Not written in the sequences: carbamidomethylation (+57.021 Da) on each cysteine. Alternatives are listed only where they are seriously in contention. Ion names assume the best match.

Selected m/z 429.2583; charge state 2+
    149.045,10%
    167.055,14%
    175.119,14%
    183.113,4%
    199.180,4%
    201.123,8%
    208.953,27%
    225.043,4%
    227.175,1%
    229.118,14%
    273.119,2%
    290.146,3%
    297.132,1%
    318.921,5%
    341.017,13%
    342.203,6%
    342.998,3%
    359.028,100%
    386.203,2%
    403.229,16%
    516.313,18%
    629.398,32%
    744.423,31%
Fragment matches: 175.119 -> y1, 199.180 -> int(LL-CO), 201.123 -> a2, 227.175 -> int(LL), 229.118 -> b2, 273.119 -> y2-NH3, 290.146 -> y2, 342.203 -> b3, 386.203 -> y3-NH3, 403.229 -> y3, 516.313 -> y4, 629.398 -> y5, 744.423 -> y6
Peptide call: IDLLLDR, probability 99%
Formula: C38H68N10O12 | Monoisotopic mass: 856.5018 Da | Matched intensity: 46% | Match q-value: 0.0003 | Taxon: Caenorhabditis elegans | Order not shown by the fragments: none

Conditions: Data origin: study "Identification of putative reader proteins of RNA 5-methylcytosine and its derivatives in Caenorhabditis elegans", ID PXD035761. Sampled organism(s): Caenorhabditis elegans. Sample conditions: material: whole worm lysate, RNA bait pulldown; time: gravid adult; medium: NGM plates with E. coli HB101. Protease used: trypsin. Which instrument? Q Exactive. Fragments with a clear isotope pattern were recalculated as singly charged ions.